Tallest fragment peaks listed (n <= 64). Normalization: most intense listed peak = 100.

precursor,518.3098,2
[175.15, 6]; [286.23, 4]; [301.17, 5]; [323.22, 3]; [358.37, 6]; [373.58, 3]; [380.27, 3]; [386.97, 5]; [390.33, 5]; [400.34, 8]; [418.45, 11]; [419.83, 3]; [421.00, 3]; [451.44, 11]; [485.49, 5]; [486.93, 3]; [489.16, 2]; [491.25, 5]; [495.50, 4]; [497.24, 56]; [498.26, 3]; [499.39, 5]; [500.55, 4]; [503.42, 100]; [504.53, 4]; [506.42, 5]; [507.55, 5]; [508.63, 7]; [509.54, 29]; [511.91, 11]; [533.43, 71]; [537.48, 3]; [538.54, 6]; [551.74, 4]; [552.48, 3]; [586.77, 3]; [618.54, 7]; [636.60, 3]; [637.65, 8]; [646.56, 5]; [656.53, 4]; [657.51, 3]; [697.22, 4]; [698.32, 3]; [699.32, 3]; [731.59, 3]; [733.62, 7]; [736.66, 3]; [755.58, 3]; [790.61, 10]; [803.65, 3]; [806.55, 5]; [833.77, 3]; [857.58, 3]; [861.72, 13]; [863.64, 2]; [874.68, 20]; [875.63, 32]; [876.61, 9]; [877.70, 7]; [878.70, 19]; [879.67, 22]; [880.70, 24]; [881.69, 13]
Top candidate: (tmtpro)-IDLSGAR, probability 50%; or (tmtpro)-LDLSGAR, probability 50%
Precursor neutral mass: 1034.605 Da
Annotation, taking the likeliest candidate: y4 = 390.33; b1 = 418.45; y5-H2O = 485.49; y5 = 503.42; y5 13C = 504.53; parent-H2O++ = 509.54; b2 = 533.43; b3 = 646.56; b4 = 733.62; b5 = 790.61; b6 = 861.72

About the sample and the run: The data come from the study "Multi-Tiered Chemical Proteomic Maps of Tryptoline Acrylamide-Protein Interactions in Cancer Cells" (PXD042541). Sample species: Homo sapiens. Recorded for this sample: strain: Ramos; material: cells. The digestion used trypsin. Peptides were fragmented with CID. Fragment tolerance: 0.5 m/z.